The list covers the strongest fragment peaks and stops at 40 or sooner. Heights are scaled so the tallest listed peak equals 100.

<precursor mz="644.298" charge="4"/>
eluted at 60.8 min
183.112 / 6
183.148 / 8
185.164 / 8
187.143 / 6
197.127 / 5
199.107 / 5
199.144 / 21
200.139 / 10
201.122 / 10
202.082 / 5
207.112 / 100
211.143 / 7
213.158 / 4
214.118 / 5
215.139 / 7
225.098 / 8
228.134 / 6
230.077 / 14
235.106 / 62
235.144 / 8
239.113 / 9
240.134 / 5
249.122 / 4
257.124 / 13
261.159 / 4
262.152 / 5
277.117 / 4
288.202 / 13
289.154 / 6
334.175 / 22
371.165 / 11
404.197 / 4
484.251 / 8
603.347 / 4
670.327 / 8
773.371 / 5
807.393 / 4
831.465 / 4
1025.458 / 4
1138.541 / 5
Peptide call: AYVVVNDSC(cam)YHQLMSHWLNTH
Estimated confidence: 90%
PTMs: carbamidomethylation on C9
Formula: C114H164N32O33S2
Calculated monoisotopic mass: 2573.1580 Da
Intensity explained: 71%
Cleavages seen: 9 of 20
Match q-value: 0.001
Measured neutral mass: 2573.163 Da
Residues the ladder does not order: A1-Y2, V4-Q12, M14-S15, T20-H21
What each peak is:
199.144,internal VV
200.139,internal LN-28
202.082,internal ND-28
207.112,a2
214.118,internal VN
225.098,internal SH
228.134,internal LN
230.077,internal ND
235.106,b2
239.113,y2-18
257.124,y2
334.175,b3
371.165,y3
404.197,y6^2
484.251,y4
670.327,y5
807.393,y6
1025.458,y8
1138.541,y9

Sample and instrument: Proteins were subjected to digestion with trypsin. MS2 fragmentation method: HCD.